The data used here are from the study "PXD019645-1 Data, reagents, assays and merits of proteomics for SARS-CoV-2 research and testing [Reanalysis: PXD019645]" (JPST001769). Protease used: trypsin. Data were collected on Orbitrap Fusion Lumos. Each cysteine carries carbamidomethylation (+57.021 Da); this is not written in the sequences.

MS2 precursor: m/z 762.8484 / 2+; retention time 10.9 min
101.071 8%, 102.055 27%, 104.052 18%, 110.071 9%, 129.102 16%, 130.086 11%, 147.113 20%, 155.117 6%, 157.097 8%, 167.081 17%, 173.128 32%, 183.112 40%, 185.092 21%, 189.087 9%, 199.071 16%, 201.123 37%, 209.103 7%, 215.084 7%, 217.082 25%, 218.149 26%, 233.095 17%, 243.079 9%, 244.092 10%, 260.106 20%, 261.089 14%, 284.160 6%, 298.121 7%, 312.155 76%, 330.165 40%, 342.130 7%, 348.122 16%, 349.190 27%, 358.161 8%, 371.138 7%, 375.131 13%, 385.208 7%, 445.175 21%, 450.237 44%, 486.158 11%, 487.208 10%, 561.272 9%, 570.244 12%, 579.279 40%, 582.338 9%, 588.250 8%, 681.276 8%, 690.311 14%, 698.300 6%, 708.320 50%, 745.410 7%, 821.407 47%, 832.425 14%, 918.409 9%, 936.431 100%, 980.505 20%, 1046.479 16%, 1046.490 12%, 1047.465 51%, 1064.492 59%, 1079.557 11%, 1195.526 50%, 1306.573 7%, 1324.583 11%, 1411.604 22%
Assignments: 101.071 Imm-Q, 102.055 Imm-E, 104.052 Imm-M, 129.102 y1-H2O, 130.086 y1-NH3, 147.113 y1, 173.128 a2, 183.112 b2-H2O, 189.087 internal SE-CO, 199.071 internal SE-H2O, 201.123 b2, 215.084 internal TM-H2O, 217.082 internal SE, 218.149 y2, 233.095 internal TM, 243.079 internal EM-H2O, 244.092 internal QD, 260.106 internal MQ, 261.089 internal EM, 312.155 b3-H2O, 330.165 b3, 348.122 internal SEM, 349.190 y3, 358.161 internal DLE, 375.131 internal MQD, 450.237 y4, 561.272 y5-H2O, 579.279 y5, 690.311 y6-H2O, 708.320 y6, 821.407 y7, 936.431 y8, 1046.479 y9-H2O, 1047.465 y9-NH3, 1064.492 y9, 1195.526 y10, 1306.573 y11-H2O, 1324.583 y11, 1411.604 y12
Top candidate: LSEMQDLEETMAK
Assignment confidence: 0.99
Elemental formula: C62H105N15O25S2; Calculated monoisotopic mass: 1523.6847 Da; Precursor mass error: -1.6 ppm; Bond coverage: 12 of 12; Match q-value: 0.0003; Measured neutral mass: 1523.682 Da